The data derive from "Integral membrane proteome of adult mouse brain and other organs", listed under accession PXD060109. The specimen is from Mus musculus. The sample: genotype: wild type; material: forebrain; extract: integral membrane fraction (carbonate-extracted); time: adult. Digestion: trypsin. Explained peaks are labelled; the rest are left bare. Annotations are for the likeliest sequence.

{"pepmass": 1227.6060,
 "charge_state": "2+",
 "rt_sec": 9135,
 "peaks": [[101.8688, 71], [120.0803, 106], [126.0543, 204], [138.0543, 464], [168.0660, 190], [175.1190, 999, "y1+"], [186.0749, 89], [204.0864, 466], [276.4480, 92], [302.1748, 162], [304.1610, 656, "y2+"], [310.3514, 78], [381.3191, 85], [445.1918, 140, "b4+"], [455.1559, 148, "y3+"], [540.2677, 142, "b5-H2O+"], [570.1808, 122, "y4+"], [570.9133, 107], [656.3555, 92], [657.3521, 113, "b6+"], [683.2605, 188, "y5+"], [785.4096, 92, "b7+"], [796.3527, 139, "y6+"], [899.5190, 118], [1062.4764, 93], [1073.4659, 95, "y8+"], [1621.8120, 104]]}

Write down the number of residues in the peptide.
Residue count: 21.

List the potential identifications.
  SEVELVQLVIDGVNYLIDC(+47.98)ER, 85%

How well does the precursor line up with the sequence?
Compared with the calculated m/z (1227.6071), the error amounts to -0.9 ppm.